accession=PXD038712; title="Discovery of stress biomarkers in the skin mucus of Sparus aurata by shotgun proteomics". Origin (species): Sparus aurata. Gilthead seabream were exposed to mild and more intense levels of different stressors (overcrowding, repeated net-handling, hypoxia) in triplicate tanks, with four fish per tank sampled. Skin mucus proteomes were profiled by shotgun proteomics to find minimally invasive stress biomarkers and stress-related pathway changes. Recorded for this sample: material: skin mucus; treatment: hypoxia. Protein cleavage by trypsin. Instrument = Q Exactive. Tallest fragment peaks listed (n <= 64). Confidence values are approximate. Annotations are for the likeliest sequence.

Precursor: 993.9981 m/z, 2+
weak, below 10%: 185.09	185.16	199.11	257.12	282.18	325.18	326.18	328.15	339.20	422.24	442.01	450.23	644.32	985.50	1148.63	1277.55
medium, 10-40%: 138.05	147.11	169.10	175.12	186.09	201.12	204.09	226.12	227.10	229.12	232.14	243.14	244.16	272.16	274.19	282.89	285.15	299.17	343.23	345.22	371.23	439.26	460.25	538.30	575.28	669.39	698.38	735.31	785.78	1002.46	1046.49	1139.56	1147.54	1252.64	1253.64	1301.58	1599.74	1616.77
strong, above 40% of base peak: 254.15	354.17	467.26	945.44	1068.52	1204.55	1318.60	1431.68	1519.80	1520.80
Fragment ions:
- y1+ +R, 175.12
- y2+ +G, 232.14
- y3+ +I, 345.22
- y4+ +D, 460.25
- y5+ +D, 575.28
- y6+ +C(+57.02), 735.31
- y8+ +PI, 945.44
- y9+ +T, 1046.49
- y10+ +T, 1147.54
- y11+ +G, 1204.55
- y12+ +N, 1318.60
- y13+ +L, 1431.68
- y15+ +GQ, 1616.77
- b3+ +ASL, 272.16
- b4+ +V, 371.23
- b7+ +GQL, 669.39
- y12-NH3+, 1301.58
- y15-NH3+, 1599.74
- b3-H2O+, 254.15
- b6-H2O+, 538.30
- a3+, 244.16
- a4+, 343.23
- GQ internal, 186.09
- TP internal, 199.11
- SL internal, 201.12
- DI internal, 229.12
- VGQ internal, 285.15
- GQL internal, 299.17
ID: ASLVGQLNGTTPIC(+57.02)DDIGR
Confidence in the match: 99%
Intensity explained: 52%; Bonds covered: 14 of 18; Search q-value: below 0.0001; From protein: Mitochondrial-processing peptidase subunit beta (UQCRC1, A0A671VLZ9); Location: 467-485; Taxon: Sparus aurata; Stretches of unproven order: A1-L3, G5-Q6, P12-I13